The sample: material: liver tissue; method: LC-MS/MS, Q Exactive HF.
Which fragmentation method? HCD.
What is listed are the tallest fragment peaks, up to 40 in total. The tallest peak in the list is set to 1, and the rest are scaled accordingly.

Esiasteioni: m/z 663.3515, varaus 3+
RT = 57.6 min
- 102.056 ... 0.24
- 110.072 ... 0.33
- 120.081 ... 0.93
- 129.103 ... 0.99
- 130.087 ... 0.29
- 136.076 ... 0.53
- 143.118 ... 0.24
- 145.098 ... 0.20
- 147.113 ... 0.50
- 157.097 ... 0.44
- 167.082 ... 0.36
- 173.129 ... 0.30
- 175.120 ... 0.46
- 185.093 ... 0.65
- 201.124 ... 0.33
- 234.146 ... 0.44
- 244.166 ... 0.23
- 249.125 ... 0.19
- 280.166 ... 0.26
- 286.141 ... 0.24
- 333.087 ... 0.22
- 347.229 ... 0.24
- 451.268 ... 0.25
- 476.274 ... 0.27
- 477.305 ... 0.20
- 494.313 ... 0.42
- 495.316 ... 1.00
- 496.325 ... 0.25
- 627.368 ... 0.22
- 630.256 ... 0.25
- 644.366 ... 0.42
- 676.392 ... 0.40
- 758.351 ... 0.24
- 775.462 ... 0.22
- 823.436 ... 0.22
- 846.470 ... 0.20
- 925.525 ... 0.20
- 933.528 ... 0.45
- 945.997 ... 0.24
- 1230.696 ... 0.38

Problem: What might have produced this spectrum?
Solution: PSLC[Carbamidomethyl]GDKPSISAVTVELSK
Estimated confidence: high

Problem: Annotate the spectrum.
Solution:
102.056  imm. E
129.103  y1-H2O
130.087  y1-NH3
147.113  y1
157.097  a2
167.082  b2-H2O
185.093  b2
234.146  y2
280.166  b3-H2O
333.087  internal C[Carbamidomethyl]GD
347.229  y3
476.274  y4
630.256  b6
676.392  y6
758.351  b7
775.462  y7
933.528  y9
945.997  y18++
1230.696  y12

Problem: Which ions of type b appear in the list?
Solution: b2, b6 and b7.

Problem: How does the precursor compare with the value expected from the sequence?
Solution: m/z (calc) = 663.3505; error = +1.5 ppm.

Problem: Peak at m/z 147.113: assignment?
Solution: The m/z 147.113 peak is y1, meaning the last residue (K), charge 1+.

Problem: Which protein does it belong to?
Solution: COMM domain-containing protein 9 (COMMD9, Q9P000), residues 157 to 175.